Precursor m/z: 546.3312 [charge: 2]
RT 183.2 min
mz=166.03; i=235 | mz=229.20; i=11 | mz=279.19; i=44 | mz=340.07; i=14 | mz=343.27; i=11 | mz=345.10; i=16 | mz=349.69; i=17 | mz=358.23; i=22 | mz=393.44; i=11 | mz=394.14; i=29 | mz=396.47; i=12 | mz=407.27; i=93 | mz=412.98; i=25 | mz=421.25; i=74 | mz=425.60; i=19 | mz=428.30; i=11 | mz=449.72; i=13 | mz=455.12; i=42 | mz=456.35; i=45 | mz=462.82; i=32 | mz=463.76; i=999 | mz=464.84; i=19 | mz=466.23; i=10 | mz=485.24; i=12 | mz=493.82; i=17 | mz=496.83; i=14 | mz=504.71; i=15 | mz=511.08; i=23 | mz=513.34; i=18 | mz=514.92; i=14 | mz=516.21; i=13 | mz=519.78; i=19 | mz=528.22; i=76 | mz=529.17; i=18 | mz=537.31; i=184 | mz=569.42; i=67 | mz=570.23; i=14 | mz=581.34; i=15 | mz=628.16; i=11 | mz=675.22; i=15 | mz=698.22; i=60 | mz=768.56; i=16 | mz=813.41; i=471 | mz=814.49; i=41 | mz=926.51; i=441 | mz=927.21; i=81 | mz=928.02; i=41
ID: [TMT6plex]-LILEDLF
Confidence in the match: 0.99
Mods: a TMT 6/10/11-plex tag on the N-terminus
Elemental formula: C50[13C]4H87N8[15N]O14
Calculated monoisotopic mass: 1090.6477 Da
Share of listed intensity explained: 45%
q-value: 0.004
Protein: Ancient ubiquitous protein 1 (PAPYR_10514, A0ABQ8U8M9)
Protein positions: 15-21
Species: Paratrimastix pyriformis
Precursor neutral mass: 1090.648 Da
Cleavage: one end was not made by the enzyme
Residues whose order the peaks leave open: L1-I2
Annotation: 166.03 (y1), 279.19 (y2), 394.14 (y3), 456.35 (b2), 537.31 (p-H2O^2+), 569.42 (b3), 570.23 (b3 isotope), 813.41 (b5), 814.49 (b5 isotope), 926.51 (b6)

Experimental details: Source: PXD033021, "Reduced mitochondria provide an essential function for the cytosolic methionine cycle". This one is from Paratrimastix pyriformis. Experimental condition: material: cells; tmt channels: differential centrifugation subcellular fractions (LOPIT). The digesting enzyme was trypsin. Acquired on Orbitrap Fusion with CID. Fragment tolerance: 0.5 m/z.